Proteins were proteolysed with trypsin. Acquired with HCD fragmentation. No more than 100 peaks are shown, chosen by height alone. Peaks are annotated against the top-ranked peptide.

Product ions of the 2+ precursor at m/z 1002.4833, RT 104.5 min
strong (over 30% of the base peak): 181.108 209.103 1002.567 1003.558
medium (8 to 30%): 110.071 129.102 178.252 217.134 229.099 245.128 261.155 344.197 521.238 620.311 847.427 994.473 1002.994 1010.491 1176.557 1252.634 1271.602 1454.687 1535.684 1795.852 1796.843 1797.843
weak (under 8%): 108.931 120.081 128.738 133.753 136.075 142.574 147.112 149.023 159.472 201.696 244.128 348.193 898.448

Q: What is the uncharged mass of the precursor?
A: 2002.952 Da, the result of (m/z minus 1.00728) times 2.

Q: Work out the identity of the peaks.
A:
  147.112 y(1)
  261.155 y(2)
  521.238 y(4)
  620.311 y(5)
  847.427 y(7)
  1010.491 y(8)
  1252.634 y(10)
  1454.687 y(12)
  1795.852 y(15)
  898.448 y(15)(2+)
  209.103 b(2)
  994.473 b(9)
  129.102 y(1)-H2O
  244.128 y(2)-NH3
  181.108 a(2)
  229.099 internal PM
  344.197 internal IVM
  110.071 imm. H
  136.075 imm. Y
  1796.843 y(15) iso1
  1797.843 y(15) iso2

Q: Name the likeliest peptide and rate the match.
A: HAPMISDEIYNIVMENK (0.99)

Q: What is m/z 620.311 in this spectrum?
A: m/z 620.311 corresponds to y(5), i.e. the last 5 residues (VMENK), charge 1+.

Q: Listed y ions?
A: y1, y2, y4, y5, y7, y8, y10, y12 and y15.

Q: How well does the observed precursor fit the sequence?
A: The expected m/z is 1002.4819, making the error +1.4 ppm.